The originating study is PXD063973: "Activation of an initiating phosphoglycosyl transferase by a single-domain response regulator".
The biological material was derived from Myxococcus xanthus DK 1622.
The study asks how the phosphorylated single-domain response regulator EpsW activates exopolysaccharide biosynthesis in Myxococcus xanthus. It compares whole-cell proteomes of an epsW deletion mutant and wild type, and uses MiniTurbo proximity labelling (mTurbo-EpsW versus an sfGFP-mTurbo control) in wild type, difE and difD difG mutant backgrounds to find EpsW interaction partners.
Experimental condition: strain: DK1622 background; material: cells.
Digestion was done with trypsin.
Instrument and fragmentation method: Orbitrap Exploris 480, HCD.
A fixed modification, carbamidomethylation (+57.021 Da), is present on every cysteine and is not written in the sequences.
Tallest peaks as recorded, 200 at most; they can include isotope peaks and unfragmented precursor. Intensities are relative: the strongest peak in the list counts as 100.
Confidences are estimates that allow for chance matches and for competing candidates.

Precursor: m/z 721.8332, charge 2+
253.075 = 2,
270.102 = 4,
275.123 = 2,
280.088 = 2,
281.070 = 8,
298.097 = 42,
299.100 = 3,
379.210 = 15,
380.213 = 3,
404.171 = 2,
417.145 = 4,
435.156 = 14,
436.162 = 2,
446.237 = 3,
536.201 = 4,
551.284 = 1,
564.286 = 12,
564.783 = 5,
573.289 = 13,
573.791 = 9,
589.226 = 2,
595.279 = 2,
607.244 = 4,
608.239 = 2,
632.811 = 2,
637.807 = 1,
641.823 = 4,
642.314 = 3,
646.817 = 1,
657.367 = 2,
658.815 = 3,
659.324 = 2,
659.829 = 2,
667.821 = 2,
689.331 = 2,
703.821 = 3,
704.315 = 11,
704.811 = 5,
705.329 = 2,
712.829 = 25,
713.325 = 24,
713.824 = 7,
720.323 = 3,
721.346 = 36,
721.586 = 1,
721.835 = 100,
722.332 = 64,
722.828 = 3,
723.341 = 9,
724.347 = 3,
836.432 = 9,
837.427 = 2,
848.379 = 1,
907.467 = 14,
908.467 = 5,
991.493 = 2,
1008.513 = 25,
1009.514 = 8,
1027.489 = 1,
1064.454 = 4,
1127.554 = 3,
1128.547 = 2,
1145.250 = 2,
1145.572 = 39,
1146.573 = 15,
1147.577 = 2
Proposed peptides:
* FM(ox)LPEDVESGFR [60%]
Measured neutral mass: 1441.652 Da
Ions assigned:
* 379.210 = y3
* 595.279 = y5
* 848.379 = b7
* 1064.454 = b9
* 712.829 = p-H2O^2
* 721.835 = p^2
* 380.213 = y3+i
* 713.325 = p-H2O^2+i
* 713.824 = p-H2O^2+2i
* 722.332 = p^2+i
* 722.828 = p^2+2i